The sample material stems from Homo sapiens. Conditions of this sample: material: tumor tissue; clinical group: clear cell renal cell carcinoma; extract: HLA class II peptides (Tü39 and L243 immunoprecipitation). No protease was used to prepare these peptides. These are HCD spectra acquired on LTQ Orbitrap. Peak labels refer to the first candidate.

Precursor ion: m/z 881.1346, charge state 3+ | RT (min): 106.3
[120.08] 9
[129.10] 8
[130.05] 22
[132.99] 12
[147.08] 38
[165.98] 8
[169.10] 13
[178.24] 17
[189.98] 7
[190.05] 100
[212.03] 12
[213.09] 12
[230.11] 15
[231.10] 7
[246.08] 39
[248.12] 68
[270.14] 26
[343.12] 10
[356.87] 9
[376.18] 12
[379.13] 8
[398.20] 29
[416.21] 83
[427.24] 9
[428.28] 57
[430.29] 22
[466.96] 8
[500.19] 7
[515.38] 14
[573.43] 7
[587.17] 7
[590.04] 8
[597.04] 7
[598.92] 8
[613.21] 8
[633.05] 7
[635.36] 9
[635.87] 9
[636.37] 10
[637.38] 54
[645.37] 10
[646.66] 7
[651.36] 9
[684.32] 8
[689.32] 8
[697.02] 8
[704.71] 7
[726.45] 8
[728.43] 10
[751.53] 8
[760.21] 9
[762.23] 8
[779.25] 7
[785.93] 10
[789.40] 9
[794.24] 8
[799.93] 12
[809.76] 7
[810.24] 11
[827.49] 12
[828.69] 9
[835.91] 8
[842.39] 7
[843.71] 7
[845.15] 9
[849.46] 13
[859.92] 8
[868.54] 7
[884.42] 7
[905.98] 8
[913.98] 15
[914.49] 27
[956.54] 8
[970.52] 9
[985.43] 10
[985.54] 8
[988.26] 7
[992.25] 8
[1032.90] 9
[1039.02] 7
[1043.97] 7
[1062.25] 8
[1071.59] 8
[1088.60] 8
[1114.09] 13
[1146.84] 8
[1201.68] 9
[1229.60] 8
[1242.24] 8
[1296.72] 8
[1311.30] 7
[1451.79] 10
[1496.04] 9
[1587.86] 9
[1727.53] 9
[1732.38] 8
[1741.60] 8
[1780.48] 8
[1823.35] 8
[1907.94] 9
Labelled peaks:
y1 147.08
y2 248.12
y4 416.21
b2++ 129.10
b7 728.43
b8 827.49
b10 1088.60
b11 1201.68
b13 1451.79
b14++ 799.93
b15++ 849.46
b16++ 913.98
b17++ 970.52
y1-NH3 130.05
y2-H2O 230.11
y2-NH3 231.10
y4-H2O 398.20
y7-H2O 684.32
int. PAT 270.14
int. FVE 376.18
imm F 120.08
b16++ 13C 914.49
Proposed peptide: KKAGTELVNFLSYFVELGTQPATQ (confidence 99%)
PTMs: none; Elemental formula: C121H189N29O37; Theoretical neutral mass: 2640.3799 Da; Precursor mass error: +0.8 ppm; Bond coverage: 13 of 23; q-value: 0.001; Source protein: Apolipoprotein A-II (APOA2, P02652); Position in protein: 77-100; Taxon: Homo sapiens; Observed mass: 2640.382 Da; Order not fixed by the main ion series: A3-L7, N9-F10, S12-Y13, G18-Q20, P21-A22